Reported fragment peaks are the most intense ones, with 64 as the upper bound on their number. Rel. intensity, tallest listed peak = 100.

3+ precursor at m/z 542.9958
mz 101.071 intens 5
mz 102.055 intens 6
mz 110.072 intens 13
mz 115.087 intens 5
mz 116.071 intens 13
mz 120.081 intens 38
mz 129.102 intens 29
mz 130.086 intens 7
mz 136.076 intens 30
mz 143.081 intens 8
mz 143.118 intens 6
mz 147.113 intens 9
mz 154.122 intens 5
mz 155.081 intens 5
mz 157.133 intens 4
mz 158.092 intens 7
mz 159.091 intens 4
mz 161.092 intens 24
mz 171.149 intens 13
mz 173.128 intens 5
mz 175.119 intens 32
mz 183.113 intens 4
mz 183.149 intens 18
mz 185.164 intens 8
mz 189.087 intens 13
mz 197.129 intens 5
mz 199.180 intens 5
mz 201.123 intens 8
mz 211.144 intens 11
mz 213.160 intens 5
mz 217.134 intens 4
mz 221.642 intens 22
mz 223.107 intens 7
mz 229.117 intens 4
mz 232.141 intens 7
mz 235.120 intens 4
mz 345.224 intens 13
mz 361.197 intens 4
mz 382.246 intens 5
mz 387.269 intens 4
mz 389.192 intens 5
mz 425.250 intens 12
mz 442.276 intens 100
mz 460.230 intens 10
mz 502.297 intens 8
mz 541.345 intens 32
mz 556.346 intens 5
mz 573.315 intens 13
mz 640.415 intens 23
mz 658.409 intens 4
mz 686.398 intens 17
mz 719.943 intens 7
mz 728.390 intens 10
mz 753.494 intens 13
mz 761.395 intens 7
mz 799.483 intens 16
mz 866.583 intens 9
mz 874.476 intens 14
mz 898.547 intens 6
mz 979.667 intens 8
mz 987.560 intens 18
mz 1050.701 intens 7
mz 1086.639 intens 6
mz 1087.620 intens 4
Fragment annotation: y1 175.119, y2 232.141, y3 345.224, y4 442.276, y4++ 221.642, y5 541.345, y6 640.415, y7 753.494, y8 866.583, y9 979.667, y10 1050.701, y14++ 719.943, b2 189.087, b8 761.395, b9 874.476, b10 987.560, b11 1086.639, y1-NH3 158.092, y4-NH3 425.250, a2 161.092, int PG 155.081, int PL-CO 183.149, int LV-CO 185.164, int VP 197.129, int PL 211.144, int LV 213.160, int PH 235.120, int PGPH 389.192, int PGPHA 460.230, int PGPHAL 573.315, imm H 110.072
Shortlist: {"TSPGPHALLLVVPLGR": "99%"}
Elemental formula: C75H127N21O19
Theoretical neutral mass: 1625.9617 Da
Precursor error: +2.4 ppm
Intensity explained: 61%
Bonds covered: 11 of 15
Taxon: Homo sapiens

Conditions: The sample originates from Homo sapiens. Sample conditions: material: peripheral blood mononuclear cells; treatment: inflammatory stimulation plus dexamethasone; extract: cytoplasmic proteins. Tandem mass spectra were obtained by HCD.